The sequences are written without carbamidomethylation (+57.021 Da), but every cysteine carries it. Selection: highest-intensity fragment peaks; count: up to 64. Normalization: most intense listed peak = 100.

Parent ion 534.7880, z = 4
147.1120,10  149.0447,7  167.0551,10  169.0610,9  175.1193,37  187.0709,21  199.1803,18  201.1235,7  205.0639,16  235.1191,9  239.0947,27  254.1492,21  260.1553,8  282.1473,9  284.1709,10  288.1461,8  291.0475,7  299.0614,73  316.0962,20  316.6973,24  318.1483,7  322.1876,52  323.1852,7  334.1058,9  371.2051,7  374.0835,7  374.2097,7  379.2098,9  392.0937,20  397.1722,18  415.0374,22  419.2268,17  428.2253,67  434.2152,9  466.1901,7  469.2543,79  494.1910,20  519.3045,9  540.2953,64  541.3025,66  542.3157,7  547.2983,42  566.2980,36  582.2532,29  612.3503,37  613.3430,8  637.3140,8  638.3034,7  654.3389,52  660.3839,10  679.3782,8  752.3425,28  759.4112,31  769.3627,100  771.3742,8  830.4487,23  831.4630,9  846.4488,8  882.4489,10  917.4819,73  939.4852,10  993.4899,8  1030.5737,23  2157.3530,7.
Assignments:
y1: 147.1120
y2: 284.1709
y3: 371.2051
y4: 428.2253
y5: 541.3025
y6: 612.3503
y7: 759.4112
y8: 830.4487
y9: 917.4819
y10: 1030.5737
b4: 434.2152
b5: 547.2983
b6: 660.3839
b8: 846.4488
b9: 993.4899
b3-H2O: 288.1461
b6-NH3 2+: 322.1876
a5: 519.3045
internal EGM[Oxidation]-H2O: 316.0962
internal GM[Oxidation]I: 318.1483
internal EGM[Oxidation]: 334.1058
internal M[Oxidation]II: 374.2097
internal HQL: 379.2098
internal ISAF: 419.2268
Matches:
1) APHQLIEGM[Oxidation]IISAFAIGSHK (secure)
Modified residues: oxidation on M9
Calculated mass: 2135.1197 Da
Precursor error: +1.5 ppm
Source protein: NADH-quinone oxidoreductase subunit F (nuoF, Q6MIR7)
Protein's organism: Bdellovibrio bacteriovorus
Stretches of unproven order: A1-Q4, E7-G8
Looks chimeric with: EGLDNAFFR (2+, m/z 534.76): y1 175.1193, b2 187.0709, y3 469.2543, y4 540.2953, y5 654.3389, y6 769.3627, y7 882.4489

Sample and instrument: Conditions of this sample: organism: Bdellovibrio bacteriovorus; material: cells; extract: whole cell extract; method: Q Exactive, HCD, 120 min gradient. Protease for the digest: trypsin. Frag. method: HCD.